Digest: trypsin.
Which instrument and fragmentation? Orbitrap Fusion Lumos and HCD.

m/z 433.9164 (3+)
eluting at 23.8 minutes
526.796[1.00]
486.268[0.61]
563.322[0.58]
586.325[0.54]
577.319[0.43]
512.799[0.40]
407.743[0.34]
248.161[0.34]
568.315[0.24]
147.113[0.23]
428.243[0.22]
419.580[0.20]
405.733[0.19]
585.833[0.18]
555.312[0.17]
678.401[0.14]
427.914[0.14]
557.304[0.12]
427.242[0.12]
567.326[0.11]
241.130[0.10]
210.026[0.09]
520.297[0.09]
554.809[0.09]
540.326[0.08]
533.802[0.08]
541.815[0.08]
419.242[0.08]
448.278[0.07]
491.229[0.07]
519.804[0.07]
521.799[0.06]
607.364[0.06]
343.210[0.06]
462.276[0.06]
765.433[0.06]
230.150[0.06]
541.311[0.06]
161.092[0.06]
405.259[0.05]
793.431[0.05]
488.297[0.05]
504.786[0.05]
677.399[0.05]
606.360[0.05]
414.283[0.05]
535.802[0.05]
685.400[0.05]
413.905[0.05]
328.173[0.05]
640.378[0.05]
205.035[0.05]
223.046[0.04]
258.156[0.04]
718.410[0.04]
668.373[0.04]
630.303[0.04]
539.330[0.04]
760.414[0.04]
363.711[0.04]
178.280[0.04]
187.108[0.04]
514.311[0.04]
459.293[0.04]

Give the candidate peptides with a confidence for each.
1) TRLDAPRLETK (prob. 99%)

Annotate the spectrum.
147.113 y1 | 230.150 y2-H2O | 241.130 b2-NH3 | 248.161 y2 | 258.156 b2 | 363.711 y6-NH3^2 | 405.733 b7^2 | 407.743 y7^2 | 427.914 prec-H2O^3 | 428.243 prec-NH3^3 | 462.276 b8^2 | 486.268 b4 | 512.799 y9-H2O^2 | 521.799 y9^2 | 526.796 b9^2 | 557.304 b5 | 568.315 b10-H2O^2 | 577.319 b10^2 | 793.431 b7-NH3

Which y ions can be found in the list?
y1, y2, y7 and y9.

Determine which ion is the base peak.
m/z 526.796: b9^2, the first 9 residues (TRLDAPRLE), charge 2+.